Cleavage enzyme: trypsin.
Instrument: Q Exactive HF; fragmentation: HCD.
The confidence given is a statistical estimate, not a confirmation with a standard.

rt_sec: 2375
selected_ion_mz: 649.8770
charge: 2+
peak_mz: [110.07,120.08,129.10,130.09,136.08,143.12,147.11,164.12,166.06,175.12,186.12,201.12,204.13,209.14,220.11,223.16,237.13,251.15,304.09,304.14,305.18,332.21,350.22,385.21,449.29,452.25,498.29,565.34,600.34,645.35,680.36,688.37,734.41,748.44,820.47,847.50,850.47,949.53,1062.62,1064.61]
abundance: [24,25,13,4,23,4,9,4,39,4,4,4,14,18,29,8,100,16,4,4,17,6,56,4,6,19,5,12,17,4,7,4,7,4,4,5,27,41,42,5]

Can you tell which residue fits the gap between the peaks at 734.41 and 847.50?
Subtraction gives 113.09, which matches the residue mass of leucine or isoleucine (L/I) (113.08).

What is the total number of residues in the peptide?
Residues: 12.

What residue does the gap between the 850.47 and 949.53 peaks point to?
The observed gap, 99.06, agrees with the residue mass of valine (V), 99.07.

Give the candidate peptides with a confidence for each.
VHLVGLDIFTGK
Confidence in the match: confident, 99%
Runners-up: nothing close

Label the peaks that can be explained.
mz,ion
110.07,H immonium
120.08,F immonium
129.10,y1-H2O
130.09,y1-NH3
147.11,y1
186.12,y2-H2O
204.13,y2
209.14,a2
223.16,int(HL-CO)
237.13,b2
251.15,int(HL)
305.18,y3
332.21,b3-H2O
350.22,b3
385.21,int(VGLD)
449.29,b4
452.25,y4
565.34,y5
600.34,y11^2
680.36,y6
734.41,b7
847.50,b8
850.47,y8
949.53,y9
1062.62,y10

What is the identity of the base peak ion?
What appears at m/z 237.13 is b2, namely the first 2 residues (VH), charge 1+.

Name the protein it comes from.
Eukaryotic translation initiation factor 5A (pdam_00014600, A0A3M6UHA6, Pocillopora damicornis), residues 56 to 67 (other genes whose proteins hold it: 1).